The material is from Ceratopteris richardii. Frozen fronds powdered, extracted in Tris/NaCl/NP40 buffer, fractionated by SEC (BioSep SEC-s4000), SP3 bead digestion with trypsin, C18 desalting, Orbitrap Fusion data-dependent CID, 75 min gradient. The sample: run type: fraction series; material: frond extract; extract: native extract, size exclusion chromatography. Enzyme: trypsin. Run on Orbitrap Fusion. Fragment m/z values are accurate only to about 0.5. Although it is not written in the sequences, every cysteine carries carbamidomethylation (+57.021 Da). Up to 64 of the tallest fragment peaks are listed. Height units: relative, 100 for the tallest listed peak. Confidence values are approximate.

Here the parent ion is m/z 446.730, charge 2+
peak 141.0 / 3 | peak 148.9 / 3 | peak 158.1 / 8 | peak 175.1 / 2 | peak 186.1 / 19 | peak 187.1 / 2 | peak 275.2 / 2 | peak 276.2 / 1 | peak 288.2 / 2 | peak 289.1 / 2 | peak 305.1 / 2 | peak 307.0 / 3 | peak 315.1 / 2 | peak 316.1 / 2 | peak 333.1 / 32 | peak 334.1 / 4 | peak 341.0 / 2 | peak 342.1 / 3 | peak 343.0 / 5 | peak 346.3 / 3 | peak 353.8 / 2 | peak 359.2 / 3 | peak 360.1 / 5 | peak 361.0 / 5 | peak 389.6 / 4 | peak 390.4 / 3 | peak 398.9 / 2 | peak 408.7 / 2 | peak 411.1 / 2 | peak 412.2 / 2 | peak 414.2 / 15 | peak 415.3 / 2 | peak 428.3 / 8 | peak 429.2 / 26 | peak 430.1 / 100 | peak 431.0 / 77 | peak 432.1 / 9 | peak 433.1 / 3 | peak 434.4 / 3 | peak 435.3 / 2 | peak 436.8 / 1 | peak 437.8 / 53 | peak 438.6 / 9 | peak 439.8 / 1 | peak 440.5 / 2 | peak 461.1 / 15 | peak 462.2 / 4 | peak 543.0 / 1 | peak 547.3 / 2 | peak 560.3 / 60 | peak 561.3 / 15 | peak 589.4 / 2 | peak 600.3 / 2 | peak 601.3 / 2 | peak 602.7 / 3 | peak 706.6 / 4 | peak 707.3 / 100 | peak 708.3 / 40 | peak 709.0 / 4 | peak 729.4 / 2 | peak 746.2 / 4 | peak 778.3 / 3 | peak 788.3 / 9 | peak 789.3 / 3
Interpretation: NAFVDAQK
Est. probability: 0.99
Other contenders: none close
Mods: none
Intensity explained: 52%
From protein: RanBD1 domain-containing protein (KP509_30G048500, A0A8T2R4B6)
Protein positions: 157-164
Taxon: Ceratopteris richardii
Neutral mass: 891.445 Da
Stretches of unproven order: A6-Q7
Peaks accounted for:
158.1: a2
186.1: b2
316.1: b3-NH3
333.1: b3
414.2: b4-H2O
415.3: b4-H2O M+1
437.8: precursor-H2O^2
461.1: y4
462.2: y4 M+1
547.3: b5
560.3: y5
561.3: y5 M+1
600.3: b6-H2O
707.3: y6
708.3: y6 M+1
746.2: b7
778.3: y7